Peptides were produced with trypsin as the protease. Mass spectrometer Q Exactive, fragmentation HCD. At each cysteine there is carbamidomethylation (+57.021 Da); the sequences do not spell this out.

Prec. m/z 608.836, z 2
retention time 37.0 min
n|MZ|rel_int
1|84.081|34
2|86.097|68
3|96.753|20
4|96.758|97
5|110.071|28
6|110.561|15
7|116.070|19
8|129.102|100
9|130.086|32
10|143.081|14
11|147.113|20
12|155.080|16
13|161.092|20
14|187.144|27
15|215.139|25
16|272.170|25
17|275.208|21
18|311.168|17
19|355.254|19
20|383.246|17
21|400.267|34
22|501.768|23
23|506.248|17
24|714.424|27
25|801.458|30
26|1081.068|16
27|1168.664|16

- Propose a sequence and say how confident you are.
  - LTNSSQSVPRK - 99%

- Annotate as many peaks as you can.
  84.081 is immonium K-NH3, 86.097 is immonium L/I, 129.102 is y1-H2O, 130.086 is y1-NH3, 147.113 is y1, 187.144 is a2, 215.139 is b2, 311.168 is b3-H2O, 383.246 is y3-NH3, 400.267 is y3, 501.768 is y9^2, 714.424 is y6, 801.458 is y7

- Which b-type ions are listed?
  b2.

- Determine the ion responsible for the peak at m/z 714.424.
  m/z: 714.424 | Ion: y6 | Description: the last 6 residues (QSVPRK), charge 1+

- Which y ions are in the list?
  y1, y3, y6, y7 and y9.

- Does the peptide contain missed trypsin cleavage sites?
  Count: 1. Location: after R10.